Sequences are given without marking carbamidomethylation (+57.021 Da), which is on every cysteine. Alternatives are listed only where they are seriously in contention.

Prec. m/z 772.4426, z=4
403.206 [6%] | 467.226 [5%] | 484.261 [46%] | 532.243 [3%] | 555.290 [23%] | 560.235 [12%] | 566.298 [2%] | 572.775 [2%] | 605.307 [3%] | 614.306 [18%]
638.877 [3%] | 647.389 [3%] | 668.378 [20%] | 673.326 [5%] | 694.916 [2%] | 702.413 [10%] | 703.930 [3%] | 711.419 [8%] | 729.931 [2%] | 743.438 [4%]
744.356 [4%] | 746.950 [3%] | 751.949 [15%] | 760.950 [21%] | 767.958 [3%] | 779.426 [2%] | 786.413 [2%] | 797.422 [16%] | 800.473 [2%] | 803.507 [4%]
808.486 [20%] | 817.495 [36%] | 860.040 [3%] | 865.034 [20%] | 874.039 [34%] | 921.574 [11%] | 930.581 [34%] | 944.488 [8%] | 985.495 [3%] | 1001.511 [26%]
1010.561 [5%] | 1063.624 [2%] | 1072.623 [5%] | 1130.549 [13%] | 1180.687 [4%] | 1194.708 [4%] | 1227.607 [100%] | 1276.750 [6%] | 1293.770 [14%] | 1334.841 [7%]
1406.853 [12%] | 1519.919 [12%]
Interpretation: QVLANGKKGALNVGAVLILPEGFELAPPDR
Est. probability: 90%
Other candidates: n/a
Molecular formula: C140H232N38O40 | Calculated monoisotopic mass: 3085.7288 Da | Bonds covered: 13 of 29 | Observed mass: 3085.741 Da | Residues whose order the peaks leave open: Q1-K7, K8-N12, G14-V16, A26-R30
Assignments: 467.226 y4-NH3, 555.290 y5, 560.235 int(PEGFE), 566.298 b6-NH3, 605.307 y11-H2O++, 614.306 y11++, 638.877 b13-NH3++, 647.389 b13++, 668.378 y6, 673.326 int(PEGFEL), 702.413 b15-H2O++, 711.419 b7, 751.949 b16-H2O++, 760.950 b16++, 797.422 y7, 808.486 b17-H2O++, 817.495 b17++, 865.034 b18-H2O++, 874.039 b18++, 921.574 b19-H2O++, 930.581 b19++, 944.488 y8, 1001.511 y9, 1063.624 b11-NH3, 1130.549 y10, 1194.708 b12, 1227.607 y11, 1276.750 b13-NH3, 1293.770 b13

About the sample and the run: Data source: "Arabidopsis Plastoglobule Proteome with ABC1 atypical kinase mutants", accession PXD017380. The sample material stems from Arabidopsis thaliana. Recorded for this sample: strain: Col-0; time: 2.5 weeks growth; medium: soil, 16 hour photoperiod. The digestion used trypsin. What were the spectra measured on? Q Exactive.